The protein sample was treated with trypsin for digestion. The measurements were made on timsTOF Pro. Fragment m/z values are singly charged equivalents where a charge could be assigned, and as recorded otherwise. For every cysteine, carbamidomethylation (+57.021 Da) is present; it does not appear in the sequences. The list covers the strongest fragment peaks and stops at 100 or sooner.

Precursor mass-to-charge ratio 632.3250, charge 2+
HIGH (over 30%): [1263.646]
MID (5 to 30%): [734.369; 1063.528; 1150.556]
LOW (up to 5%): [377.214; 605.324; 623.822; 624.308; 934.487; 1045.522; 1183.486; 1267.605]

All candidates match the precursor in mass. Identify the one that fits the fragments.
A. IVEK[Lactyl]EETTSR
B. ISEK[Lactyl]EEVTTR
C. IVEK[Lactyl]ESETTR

Pick B, ISEK[Lactyl]EEVTTR. Matches among the b and y ions: 1 for A, 6 for B and 2 for C.

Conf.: probable
Peak assignments:
y3: 377.21
y5: 605.32
y6: 734.37
y7: 934.49
y8: 1063.53
y9: 1150.56
y8-H2O: 1045.52
precursor: 1263.65